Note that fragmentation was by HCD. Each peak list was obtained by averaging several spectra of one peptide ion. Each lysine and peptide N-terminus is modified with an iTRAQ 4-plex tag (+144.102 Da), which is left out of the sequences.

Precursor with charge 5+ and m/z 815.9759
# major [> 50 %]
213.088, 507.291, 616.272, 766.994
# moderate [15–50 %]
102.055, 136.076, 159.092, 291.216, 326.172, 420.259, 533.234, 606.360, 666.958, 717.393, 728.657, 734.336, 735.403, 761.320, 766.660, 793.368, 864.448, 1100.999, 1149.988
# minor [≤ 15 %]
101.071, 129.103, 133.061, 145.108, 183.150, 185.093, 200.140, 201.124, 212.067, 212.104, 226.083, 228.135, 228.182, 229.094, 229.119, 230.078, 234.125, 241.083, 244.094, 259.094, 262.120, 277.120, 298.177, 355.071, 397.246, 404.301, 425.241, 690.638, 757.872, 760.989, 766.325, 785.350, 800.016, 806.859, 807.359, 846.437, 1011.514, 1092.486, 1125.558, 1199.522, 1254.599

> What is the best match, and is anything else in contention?
1. ESGDT[Phospho]PKREEDEQEANDVPDLVENFEEVSKE (confidence 98%)

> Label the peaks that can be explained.
101.071 = imm. Q | 102.055 = imm. E | 145.108 = tag ion | 185.093 = int PD-28 | 201.124 = int DL-28 | 213.088 = int PD | 226.083 = int EN-18 | 229.119 = int DL | 230.078 = int ND | 234.125 = int NF-28 | 241.083 = int EE-18 | 244.094 = int EN | 259.094 = int EE | 262.120 = int NF | 277.120 = int FE | 326.172 = int PDL | 420.259 = y(2) | 425.241 = int VPDL | 507.291 = y(3) | 533.234 = b(4) | 606.360 = y(4) | 616.272 = b(5)-98 | 666.958 = b(14)^3 | 690.638 = b(15)^3 | 717.393 = y(5)-18 | 728.657 = b(16)^3 | 735.403 = y(5) | 757.872 = b(11)-98^2 | 766.994 = b(17)^3 | 800.016 = b(18)^3 | 806.859 = b(11)^2 | 807.359 = b(11)^2 13C | 846.437 = y(6)-18 | 864.448 = y(6) | 1011.514 = y(7) | 1100.999 = b(17)-98^2 | 1125.558 = y(8) | 1149.988 = b(17)^2 | 1199.522 = b(18)^2 | 1254.599 = y(9)

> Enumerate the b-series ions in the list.
b4, b11, b14, b15, b16, b17 and b18.